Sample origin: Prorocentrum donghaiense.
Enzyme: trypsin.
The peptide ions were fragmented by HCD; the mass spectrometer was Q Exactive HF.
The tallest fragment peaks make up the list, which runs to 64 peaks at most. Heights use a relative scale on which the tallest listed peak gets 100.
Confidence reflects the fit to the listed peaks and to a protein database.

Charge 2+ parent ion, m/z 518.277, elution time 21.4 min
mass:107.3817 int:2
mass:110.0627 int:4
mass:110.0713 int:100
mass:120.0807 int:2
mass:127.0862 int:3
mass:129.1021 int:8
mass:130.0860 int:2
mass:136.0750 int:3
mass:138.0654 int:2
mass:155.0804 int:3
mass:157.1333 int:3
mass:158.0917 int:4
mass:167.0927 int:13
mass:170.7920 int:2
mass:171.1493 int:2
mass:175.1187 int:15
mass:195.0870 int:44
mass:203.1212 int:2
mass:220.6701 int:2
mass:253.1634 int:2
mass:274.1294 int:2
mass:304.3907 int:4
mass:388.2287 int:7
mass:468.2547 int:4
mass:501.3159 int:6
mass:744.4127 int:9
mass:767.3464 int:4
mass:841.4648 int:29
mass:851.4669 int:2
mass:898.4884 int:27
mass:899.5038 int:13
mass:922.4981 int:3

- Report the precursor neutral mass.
  The calculation (m/z − 1.00728) × 2 returns 1034.539 Da.

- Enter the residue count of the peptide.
  The peptide is 10 residues long.

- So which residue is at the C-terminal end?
  It is arginine (R).

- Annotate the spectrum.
  - 110.0713: imm. H
- 127.0862: int GP-CO
- 155.0804: int GP
- 158.0917: y1-NH3
- 167.0927: a2
- 175.1187: y1
- 195.0870: b2
- 274.1294: b3-H2O
- 388.2287: y4
- 501.3159: y5
- 744.4127: y7
- 841.4648: y8
- 898.4884: y9

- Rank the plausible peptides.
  {"HGPGWIAAAR": 0.99}

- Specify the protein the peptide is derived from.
  PRP1 splicing factor N-terminal domain-containing protein (PCOR1329_LOCUS30901, A0ABN9SMP7, Prorocentrum cordatum), residues 427 to 436; it is shared, with other genes numbering 1.

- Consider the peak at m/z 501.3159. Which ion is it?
  m/z 501.3159 represents y5, namely the last 5 residues (IAAAR), charge 1+.

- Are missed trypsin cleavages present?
  None present.